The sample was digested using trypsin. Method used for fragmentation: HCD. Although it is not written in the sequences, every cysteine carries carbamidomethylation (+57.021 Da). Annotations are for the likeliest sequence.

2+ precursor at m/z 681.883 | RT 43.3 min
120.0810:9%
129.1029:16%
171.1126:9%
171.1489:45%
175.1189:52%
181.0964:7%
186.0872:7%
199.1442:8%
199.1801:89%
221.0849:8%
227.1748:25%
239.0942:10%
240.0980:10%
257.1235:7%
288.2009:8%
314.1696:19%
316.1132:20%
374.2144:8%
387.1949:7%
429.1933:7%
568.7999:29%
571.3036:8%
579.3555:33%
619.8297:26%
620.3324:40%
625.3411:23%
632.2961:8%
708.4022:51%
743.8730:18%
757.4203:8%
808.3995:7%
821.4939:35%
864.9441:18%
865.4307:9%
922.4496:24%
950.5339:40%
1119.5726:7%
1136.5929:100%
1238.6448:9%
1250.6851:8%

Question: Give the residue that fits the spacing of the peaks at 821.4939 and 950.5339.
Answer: The distance between the peaks is 129.0400, which fits the residue mass of glutamate (E), 129.0426.

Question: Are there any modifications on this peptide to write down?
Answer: No modification to report.

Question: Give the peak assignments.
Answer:
175.12,y(1)
579.36,y(4)
708.40,y(5)
821.49,y(6)
950.53,y(7)
1136.59,y(9)
568.80,y(9) 2+
625.34,y(10) 2+
227.17,b(2)
1119.57,y(9)-NH3
199.18,a(2)
171.11,int LG
316.11,int GEE

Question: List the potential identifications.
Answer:
- LLGEEIEYLKR (prob. 0.99)